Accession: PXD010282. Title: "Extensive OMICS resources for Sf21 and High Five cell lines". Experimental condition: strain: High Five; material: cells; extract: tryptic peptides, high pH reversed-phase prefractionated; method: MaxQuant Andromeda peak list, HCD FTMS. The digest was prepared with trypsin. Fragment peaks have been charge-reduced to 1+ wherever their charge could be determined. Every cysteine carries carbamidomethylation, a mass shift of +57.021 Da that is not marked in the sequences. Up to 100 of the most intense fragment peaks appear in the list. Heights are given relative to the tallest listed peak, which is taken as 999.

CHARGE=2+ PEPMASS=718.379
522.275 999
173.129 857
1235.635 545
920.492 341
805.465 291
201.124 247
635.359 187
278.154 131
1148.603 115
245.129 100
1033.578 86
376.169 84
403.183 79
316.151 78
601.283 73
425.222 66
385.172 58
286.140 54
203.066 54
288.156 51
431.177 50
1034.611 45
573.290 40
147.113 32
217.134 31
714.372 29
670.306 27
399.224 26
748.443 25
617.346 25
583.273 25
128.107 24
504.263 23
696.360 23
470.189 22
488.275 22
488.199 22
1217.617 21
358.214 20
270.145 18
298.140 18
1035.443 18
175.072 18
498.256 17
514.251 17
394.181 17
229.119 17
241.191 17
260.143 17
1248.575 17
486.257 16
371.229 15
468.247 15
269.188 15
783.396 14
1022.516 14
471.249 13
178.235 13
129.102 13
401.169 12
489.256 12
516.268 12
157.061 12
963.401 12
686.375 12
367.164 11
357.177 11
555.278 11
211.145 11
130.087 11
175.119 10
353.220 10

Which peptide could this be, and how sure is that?
* SISDLDGLLPFMK: almost certain, 99%

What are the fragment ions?
147.113 y1+
278.154 y2+
425.222 y3+
522.275 y4+
635.359 y5+
748.443 y6+
805.465 y7+
920.492 y8+
1033.578 y9+
1148.603 y10+
1235.635 y11+
201.124 b2+
288.156 b3+
403.183 b4+
516.268 b5+
129.102 y1-H2O+
130.087 y1-NH3+
260.143 y2-H2O+
504.263 y4-H2O+
1217.617 y11-H2O+
270.145 b3-H2O+
385.172 b4-H2O+
498.256 b5-H2O+
670.306 b7-H2O+
783.396 b8-H2O+
173.129 a2+
488.275 a5+
175.072 SD-CO internal
203.066 SD internal
211.145 LP internal
217.134 PF-CO internal
229.119 DL internal
245.129 PF internal
286.140 LDG internal
298.140 ISD-H2O internal
316.151 ISD internal
358.214 LPF internal
376.169 PFM internal
399.224 LDGL internal
401.169 DLDG internal
431.177 SDLD internal
489.256 LPFM internal

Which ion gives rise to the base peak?
Peak m/z 522.275 -> y4+: the last 4 residues (PFMK), charge 1+.

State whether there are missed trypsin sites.
There are none.